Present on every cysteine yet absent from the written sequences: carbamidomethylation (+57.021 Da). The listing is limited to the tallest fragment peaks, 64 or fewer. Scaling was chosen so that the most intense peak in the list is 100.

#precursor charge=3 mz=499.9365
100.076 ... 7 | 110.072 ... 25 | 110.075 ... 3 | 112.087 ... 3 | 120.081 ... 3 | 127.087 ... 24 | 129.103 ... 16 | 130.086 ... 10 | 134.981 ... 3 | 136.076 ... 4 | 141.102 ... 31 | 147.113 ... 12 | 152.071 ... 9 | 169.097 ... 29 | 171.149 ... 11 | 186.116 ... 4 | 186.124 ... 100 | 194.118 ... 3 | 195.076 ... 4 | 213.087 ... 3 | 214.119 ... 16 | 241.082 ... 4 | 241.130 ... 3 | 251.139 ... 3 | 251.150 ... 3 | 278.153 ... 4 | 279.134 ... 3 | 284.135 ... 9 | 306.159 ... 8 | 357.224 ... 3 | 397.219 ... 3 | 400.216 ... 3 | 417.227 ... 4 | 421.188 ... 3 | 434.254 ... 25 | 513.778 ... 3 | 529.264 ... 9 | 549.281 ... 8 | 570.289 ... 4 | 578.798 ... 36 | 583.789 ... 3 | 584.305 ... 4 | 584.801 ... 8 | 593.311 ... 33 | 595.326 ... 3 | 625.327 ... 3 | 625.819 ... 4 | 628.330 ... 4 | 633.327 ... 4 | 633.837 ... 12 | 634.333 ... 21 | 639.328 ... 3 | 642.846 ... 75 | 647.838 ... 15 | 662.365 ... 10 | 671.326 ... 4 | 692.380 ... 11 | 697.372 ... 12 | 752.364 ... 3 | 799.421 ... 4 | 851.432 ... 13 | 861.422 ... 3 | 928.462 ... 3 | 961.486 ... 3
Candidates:
  NVVTREHLDRMK (confident, 99%)
Formula: C62H108N22O19S; Calculated mass: 1496.7882 Da; Precursor error: -0.3 ppm; Bonds covered: 10 of 11; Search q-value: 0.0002; Precursor neutral mass: 1496.788 Da
Ion assignments: 110.072 immonium H; 112.087 immonium R-NH3; 129.103 y1-H2O; 130.086 y1-NH3; 147.113 y1; 186.124 a2; 214.119 b2; 251.150 internal HL; 278.153 y2; 357.224 internal VTR; 400.216 y6²⁺; 417.227 y3-NH3; 434.254 y3; 549.281 y4; 584.305 y9-H2O²⁺; 584.801 y9-NH3²⁺; 593.311 y9²⁺; 633.837 y10-H2O²⁺; 634.333 y10-NH3²⁺; 642.846 y10²⁺; 662.365 y5; 692.380 y11²⁺; 799.421 y6; 928.462 y7

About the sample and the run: The sample originates from Mus musculus. Sample details: treatment: germ-free. Digested with trypsin. Ion dissociation was performed by HCD.